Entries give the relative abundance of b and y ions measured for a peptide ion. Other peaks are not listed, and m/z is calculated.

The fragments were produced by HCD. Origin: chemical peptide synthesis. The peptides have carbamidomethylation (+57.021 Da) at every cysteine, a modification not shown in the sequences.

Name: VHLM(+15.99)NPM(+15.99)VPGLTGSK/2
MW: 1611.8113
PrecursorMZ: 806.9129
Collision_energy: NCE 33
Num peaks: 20
147.113 14 y1
234.145 4 y2
237.135 79 b2
291.166 16 y3
350.219 44 b3
392.214 21 y4
497.254 14 b4
562.320 5 y6
611.297 14 b5
659.372 100 y7
757.379 13 y14²⁺
758.441 13 y8
855.385 7 b7
905.476 5 y9
954.454 12 b8
1002.529 33 y10
1108.528 4 b10
1116.572 12 y11
1263.607 9 y12
1376.691 6 y13

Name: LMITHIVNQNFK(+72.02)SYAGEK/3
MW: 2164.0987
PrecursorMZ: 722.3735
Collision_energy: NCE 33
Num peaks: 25
147.113 17 y1
245.132 30 b2
276.155 8 y2
333.177 33 y3
404.214 34 y4
427.716 5 y7²⁺
461.763 4 b8²⁺
501.251 8 y8²⁺
525.792 3 b9²⁺
567.277 23 y5
596.323 31 b5
654.309 100 y6
709.407 34 b6
808.475 28 b7
854.425 79 y7
922.518 18 b8
1001.494 37 y8
1026.515 4 y17²⁺
1050.576 17 b9
1115.537 25 y9
1164.619 14 b10
1243.595 5 y10
1311.688 16 b11
1357.638 6 y11
1456.707 10 y12

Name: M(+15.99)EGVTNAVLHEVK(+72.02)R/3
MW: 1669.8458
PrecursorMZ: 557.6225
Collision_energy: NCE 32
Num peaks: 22
175.119 100 y1
277.085 17 b2
334.107 12 b3
370.706 12 y5²⁺
375.235 5 y2
427.248 36 y6²⁺
474.303 23 y3
476.782 4 y7²⁺
512.301 40 y8²⁺
534.223 7 b5
569.322 13 y9²⁺
603.346 40 y4
619.846 50 y10²⁺
669.380 28 y11²⁺
697.891 25 y12²⁺
740.405 60 y5
762.412 6 y13²⁺
853.489 46 y6
952.557 10 y7
1023.595 7 y8
1137.637 4 y9
1394.775 2 y12

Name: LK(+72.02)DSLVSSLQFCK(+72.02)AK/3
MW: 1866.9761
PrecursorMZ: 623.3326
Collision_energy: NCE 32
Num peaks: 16
147.113 82 y1
218.150 33 y2
314.207 55 b2
364.713 7 b6²⁺
408.229 16 b7²⁺
418.266 100 y3
429.234 47 b3
516.266 49 b4
629.350 64 b5
645.851 8 b11²⁺
676.866 26 y11²⁺
725.866 4 b12²⁺
728.419 17 b6
853.424 2 y6
877.953 3 y14²⁺
902.483 6 b8

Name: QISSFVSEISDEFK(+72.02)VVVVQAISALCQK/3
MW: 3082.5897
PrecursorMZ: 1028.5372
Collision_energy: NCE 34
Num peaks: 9
147.113 42 y1
242.150 52 b2
329.182 64 b3
662.351 91 b6
749.383 69 b7
878.425 100 b8
991.509 60 b9
1193.568 59 b11
1469.249 83 b26²⁺

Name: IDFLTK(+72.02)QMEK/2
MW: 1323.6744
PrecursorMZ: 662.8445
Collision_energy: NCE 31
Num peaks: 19
147.113 18 y1
229.118 69 b2
276.155 9 y2
368.189 2 y5²⁺
376.187 36 b3
407.196 19 y3
418.713 5 y6²⁺
475.255 3 y7²⁺
489.271 1 b4
535.254 25 y4
548.789 3 y8²⁺
590.318 1 b5
606.302 5 y9²⁺
735.371 29 y5
836.418 100 y6
918.493 1 b7
949.502 47 y7
1096.571 45 y8
1211.598 39 y9

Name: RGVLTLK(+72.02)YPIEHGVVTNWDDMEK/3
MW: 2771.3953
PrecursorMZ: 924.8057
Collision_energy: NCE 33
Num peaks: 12
147.113 100 y1
157.103 39 b3²⁺
276.155 44 y2
407.196 69 y3
522.223 69 y4
637.250 38 y5
823.329 30 y6
937.372 19 y7
1038.420 56 y8
1068.584 9 b18²⁺
1137.488 49 y9
1174.067 47 y19²⁺